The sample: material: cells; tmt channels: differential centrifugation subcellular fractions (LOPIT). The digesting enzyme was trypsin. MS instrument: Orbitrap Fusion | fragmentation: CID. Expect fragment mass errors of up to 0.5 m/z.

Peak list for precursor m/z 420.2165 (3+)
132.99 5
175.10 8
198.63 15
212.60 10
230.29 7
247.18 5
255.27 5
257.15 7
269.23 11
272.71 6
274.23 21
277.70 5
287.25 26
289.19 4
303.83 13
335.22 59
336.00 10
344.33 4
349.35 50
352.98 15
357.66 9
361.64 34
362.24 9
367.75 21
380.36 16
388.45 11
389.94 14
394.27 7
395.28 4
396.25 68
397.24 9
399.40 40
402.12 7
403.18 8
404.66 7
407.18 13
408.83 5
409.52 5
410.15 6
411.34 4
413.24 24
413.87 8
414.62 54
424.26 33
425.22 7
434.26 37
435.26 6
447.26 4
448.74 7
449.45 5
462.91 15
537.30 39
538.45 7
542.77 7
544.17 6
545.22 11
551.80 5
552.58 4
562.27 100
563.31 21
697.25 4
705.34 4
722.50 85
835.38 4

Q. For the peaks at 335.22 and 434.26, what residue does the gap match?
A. Taking the difference yields 99.04, in agreement with valine (V), residue mass 99.07.

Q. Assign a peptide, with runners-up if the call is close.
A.
  (tmt)-GHIC(cam)QVC(cam)R - high

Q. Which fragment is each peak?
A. 175.10 is y1, 212.60 is b2^2, 269.23 is b3^2, 287.25 is b1, 335.22 is y2, 349.35 is b4^2, 361.64 is y5^2, 396.25 is a2, 413.24 is b5^2, 414.62 is prec-H2O^3, 424.26 is b2, 425.22 is b2 13C, 434.26 is y3, 435.26 is y3 13C, 462.91 is b6^2, 537.30 is b3, 538.45 is b3 13C, 542.77 is b7^2, 562.27 is y4, 563.31 is y4 13C, 705.34 is y5-NH3, 722.50 is y5, 835.38 is y6